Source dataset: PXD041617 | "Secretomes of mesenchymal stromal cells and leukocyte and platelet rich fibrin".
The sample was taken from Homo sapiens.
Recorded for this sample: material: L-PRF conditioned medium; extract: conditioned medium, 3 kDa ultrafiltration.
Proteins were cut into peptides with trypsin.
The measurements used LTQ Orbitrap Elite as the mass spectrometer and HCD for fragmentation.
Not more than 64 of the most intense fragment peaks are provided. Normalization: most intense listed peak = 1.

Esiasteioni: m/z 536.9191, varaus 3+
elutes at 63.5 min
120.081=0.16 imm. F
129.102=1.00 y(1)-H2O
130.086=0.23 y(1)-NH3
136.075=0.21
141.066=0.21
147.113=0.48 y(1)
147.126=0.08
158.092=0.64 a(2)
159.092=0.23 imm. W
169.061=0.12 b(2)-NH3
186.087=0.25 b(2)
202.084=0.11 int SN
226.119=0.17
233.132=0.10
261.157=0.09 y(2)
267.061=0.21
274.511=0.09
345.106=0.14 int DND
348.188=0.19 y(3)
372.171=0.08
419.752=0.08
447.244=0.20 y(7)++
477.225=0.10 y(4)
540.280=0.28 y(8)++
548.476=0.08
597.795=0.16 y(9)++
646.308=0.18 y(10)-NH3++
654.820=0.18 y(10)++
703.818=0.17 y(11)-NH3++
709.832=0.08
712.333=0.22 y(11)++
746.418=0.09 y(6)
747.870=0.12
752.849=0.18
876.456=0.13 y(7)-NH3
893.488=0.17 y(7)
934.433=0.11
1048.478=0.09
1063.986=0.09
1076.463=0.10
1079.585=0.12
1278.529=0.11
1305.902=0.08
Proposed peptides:
1. NADNDWFRLESNK - very strong, 99%
Modifications: none; Formula: C69H101N21O24; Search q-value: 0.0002; Protein: Ubiquitin-fold modifier-conjugating enzyme 1 (UFC1, Q9Y3C8); Protein positions: 48-60; Protein's organism: Homo sapiens; Observed mass: 1607.735 Da; Residues the ladder does not order: N1-A2, R8-L9